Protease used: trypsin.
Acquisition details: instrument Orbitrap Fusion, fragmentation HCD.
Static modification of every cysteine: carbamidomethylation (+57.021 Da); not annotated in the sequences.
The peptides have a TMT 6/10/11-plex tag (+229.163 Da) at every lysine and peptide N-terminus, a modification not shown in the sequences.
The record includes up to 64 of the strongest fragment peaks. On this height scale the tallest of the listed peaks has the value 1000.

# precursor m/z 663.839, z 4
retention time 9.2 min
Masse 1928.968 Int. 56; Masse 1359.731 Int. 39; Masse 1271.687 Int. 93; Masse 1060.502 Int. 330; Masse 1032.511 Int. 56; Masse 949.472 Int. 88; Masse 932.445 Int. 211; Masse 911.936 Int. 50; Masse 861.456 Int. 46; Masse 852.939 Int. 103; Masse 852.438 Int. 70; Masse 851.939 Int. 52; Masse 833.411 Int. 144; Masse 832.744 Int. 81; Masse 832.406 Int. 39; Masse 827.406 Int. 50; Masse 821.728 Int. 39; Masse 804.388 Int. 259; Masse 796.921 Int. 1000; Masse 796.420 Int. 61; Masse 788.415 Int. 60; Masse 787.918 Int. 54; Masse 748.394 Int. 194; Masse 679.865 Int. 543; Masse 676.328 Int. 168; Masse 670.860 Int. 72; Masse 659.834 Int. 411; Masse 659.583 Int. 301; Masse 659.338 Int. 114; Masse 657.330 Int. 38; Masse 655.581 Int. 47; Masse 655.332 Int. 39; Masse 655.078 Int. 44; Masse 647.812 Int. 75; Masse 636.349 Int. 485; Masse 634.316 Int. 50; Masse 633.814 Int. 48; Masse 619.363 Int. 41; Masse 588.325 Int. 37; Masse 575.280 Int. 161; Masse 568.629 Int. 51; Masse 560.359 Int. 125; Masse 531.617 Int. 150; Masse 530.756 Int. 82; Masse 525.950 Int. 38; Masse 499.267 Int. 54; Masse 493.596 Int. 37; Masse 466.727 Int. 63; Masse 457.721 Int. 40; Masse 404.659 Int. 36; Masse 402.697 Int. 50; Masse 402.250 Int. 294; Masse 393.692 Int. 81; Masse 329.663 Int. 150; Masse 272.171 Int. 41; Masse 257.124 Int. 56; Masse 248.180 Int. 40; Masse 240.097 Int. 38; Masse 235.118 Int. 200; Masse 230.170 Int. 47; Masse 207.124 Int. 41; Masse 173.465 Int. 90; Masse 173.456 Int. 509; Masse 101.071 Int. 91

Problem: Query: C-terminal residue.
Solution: Lysine, i.e. K.

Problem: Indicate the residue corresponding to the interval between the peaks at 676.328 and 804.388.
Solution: With a residue mass of 128.059, glutamine (Q) matches the gap of 128.060.

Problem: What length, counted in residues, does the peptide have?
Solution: Its length is 19 residues.

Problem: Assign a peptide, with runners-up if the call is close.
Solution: GCQTQQQPHSPQNESRPSK - almost certain

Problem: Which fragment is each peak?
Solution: {"796.921": "y12++", "679.865": "y10++", "636.349": "y9++", "659.834": "precursor-NH3++++ 13C", "1060.502": "b7", "659.583": "precursor-NH3++++", "402.250": "y5++", "804.388": "b5", "932.445": "b6", "235.118": "int PH", "748.394": "y11++", "676.328": "b4", "575.280": "b3", "531.617": "y12+++", "560.359": "y3", "659.338": "precursor-H2O++++", "852.939": "y13-NH3++ 13C", "1271.687": "y9", "101.071": "imm(Q)", "647.812": "b9++", "670.860": "y10-H2O++", "852.438": "y13-NH3++", "788.415": "y12-NH3++", "257.124": "int QQ", "1032.511": "a7", "499.267": "y11+++", "787.918": "y12-H2O++", "851.939": "y13-H2O++", "230.170": "intact tag", "272.171": "y3-NH3++", "207.124": "int PH-CO"}

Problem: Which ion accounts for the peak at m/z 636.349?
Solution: m/z 636.349 represents y9++, namely the last 9 residues (PQNESRPSK), charge 2+.

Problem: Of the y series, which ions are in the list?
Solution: y3, y5, y9, y10, y11 and y12.